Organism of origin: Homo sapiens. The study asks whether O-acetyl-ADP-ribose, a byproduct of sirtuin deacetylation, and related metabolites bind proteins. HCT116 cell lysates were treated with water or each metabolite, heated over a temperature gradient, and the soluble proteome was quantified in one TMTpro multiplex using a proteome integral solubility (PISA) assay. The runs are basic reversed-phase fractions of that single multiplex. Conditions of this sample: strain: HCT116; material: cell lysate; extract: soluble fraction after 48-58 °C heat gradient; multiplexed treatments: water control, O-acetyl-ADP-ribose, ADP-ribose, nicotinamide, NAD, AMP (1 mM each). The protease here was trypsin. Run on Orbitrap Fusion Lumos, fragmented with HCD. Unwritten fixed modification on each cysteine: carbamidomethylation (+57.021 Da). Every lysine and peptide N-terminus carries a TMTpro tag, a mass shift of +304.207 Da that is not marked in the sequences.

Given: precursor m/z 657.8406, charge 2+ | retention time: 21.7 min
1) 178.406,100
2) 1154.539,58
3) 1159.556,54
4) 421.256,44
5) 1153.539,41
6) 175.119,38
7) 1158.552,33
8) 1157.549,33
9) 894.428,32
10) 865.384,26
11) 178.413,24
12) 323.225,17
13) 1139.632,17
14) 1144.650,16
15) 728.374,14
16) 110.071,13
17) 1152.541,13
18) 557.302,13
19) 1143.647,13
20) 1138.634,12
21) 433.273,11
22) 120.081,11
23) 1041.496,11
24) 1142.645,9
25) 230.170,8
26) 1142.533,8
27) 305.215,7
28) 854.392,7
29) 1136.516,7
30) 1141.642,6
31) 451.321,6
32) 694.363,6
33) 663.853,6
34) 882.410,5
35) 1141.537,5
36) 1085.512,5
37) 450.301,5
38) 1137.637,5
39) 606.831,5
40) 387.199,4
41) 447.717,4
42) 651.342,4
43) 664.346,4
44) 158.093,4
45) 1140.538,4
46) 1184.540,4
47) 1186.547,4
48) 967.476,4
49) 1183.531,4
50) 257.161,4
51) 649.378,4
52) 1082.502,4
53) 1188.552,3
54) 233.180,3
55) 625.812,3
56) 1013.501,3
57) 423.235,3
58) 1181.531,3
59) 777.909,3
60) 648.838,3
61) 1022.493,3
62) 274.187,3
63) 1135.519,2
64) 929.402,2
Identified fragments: 120.08: F immonium, 158.09: y1-NH3, 175.12: y1, 257.16: y2-NH3, 274.19: y2, 305.22: whole tag, 421.26: y3, 433.27: b1, 648.84: parent-H2O++, 651.34: b2, 664.35: y5, 865.38: y6-NH3, 882.41: y6, 894.43: b4, 1013.50: a5, 1041.50: b5
Likeliest peptide: QW(diox)QDFVR
Certainty: probable, 90%
Mods: dioxidation on W2
Elemental formula: C53[13C]7H88N14[15N]2O17
Theoretical neutral mass: 1313.6689 Da
Intensity explained: 25%
Cleavages seen: 5 of 6
From protein: Nucleoredoxin (NXN, Q6DKJ4)
Protein positions: 99-105
Order taken from the database: Q3-D4